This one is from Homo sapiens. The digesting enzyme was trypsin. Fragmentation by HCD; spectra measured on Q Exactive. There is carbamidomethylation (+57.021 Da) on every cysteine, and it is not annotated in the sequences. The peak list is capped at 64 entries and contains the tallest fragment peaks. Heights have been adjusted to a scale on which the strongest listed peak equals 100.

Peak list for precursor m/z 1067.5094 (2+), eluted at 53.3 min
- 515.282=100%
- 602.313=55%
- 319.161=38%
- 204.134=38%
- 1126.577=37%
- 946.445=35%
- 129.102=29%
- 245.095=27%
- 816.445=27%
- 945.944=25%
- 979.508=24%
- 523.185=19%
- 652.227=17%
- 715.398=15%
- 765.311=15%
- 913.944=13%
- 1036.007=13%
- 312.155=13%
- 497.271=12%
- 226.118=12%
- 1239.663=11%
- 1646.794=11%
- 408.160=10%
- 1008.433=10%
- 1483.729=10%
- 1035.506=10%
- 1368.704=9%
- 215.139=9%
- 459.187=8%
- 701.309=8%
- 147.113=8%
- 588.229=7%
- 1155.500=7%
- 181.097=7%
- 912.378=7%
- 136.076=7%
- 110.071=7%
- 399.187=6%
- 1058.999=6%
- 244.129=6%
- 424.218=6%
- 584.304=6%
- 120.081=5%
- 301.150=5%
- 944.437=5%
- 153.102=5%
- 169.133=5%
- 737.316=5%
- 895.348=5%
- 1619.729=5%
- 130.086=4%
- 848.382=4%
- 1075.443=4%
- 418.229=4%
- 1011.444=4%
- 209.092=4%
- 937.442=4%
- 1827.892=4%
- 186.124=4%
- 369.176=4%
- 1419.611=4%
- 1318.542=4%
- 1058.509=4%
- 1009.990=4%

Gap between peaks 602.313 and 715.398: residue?
gap=113.085; residue=leucine or isoleucine (L/I); residue mass=113.084

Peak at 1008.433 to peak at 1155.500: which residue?
Gap: 147.067 | Match: phenylalanine (F) | Residue mass: 147.068

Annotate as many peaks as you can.
120.081: immonium F
129.102: y1-18
130.086: y1-17
136.076: immonium Y
147.113: y1
186.124: y2-18
204.134: y2
215.139: internal-TL
226.118: b2-18
244.129: b2
245.095: internal-PM(+15.99)
301.150: y3-18
312.155: internal-PVD
319.161: y3
369.176: internal-PVDG
399.187: internal-SPVD
408.160: internal-PM(+15.99)Y
418.229: y4
424.218: b4-64
497.271: y5-18
515.282: y5
523.185: internal-PM(+15.99)YD
584.304: y6-18
602.313: y6
652.227: internal-PM(+15.99)YDE
701.309: b11-18^2
715.398: y7
765.311: internal-PM(+15.99)YDEI
816.445: y8
895.348: b7
913.944: y16-64^2
944.437: b8-64
945.944: y16^2
946.445: y16^2 isotope
979.508: y9
1008.433: b8
1009.990: y17^2
1035.506: p-64^2
1036.007: p-64^2 isotope
1058.509: p-18^2
1058.999: p-17^2
1126.577: y10
1155.500: b9
1239.663: y11
1368.704: y12
1419.611: b11
1483.729: y13
1619.729: b13
1646.794: y14

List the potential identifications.
DKPM(+15.99)YDEIFYTLSPVDGK
Match probability: 99%

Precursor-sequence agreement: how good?
m/z calculated: 1067.5061. Resulting error: +3.1 ppm.

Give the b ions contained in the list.
b2, b7, b8, b9, b11 and b13.

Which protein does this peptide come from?
EH domain-containing protein 3 (EHD3, Q9NZN3), residues 444 to 461.